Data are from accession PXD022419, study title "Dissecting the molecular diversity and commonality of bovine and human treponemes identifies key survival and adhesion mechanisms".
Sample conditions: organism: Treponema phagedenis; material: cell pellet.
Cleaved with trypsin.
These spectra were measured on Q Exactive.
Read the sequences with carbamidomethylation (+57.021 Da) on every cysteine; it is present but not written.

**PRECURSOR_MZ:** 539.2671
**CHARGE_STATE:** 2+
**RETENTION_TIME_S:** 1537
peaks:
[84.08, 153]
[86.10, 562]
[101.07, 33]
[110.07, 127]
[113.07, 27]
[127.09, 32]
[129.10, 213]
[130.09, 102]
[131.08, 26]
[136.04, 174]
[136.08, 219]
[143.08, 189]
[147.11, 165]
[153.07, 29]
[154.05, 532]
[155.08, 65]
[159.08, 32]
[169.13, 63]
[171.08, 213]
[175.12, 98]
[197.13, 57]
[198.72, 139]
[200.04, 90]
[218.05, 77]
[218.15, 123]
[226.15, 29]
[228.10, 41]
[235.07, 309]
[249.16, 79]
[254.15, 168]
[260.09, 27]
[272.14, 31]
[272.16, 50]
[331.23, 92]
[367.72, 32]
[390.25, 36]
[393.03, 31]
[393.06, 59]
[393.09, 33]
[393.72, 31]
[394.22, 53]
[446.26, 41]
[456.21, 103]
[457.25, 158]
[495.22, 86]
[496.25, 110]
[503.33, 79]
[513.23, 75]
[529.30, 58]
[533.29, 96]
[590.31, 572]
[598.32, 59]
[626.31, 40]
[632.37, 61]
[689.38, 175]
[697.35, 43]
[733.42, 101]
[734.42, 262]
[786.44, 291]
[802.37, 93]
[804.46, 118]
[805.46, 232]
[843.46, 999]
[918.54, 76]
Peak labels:
* 147.11 = y1
* 218.15 = y2
* 331.23 = y3
* 446.26 = y4
* 533.29 = y5
* 590.31 = y6
* 689.38 = y7
* 786.44 = y8
* 393.72 = y8^2
* 843.46 = y9
* 235.07 = b2
* 129.10 = y1-18
* 130.09 = y1-17
* 171.08 = b2-64
* 228.10 = b3-64
* 127.09 = int(GP-28)
* 155.08 = int(GP)
* 169.13 = int(PV-28)
* 197.13 = int(PV)
* 254.15 = int(GPV)
* 260.09 = int(GSD)
* 456.21 = int(PVGSD)
* 84.08 = immonium K-17
* 86.10 = immonium L/I
Interpretation: SM(ox)GPVGSDIAK - confident, 99%
Modifications: oxidation on M2 | Mass error: +2.3 ppm | Bond coverage: 9 of 10 | Precursor neutral mass: 1076.520 Da | Order not fixed by the main ion series: S1-M2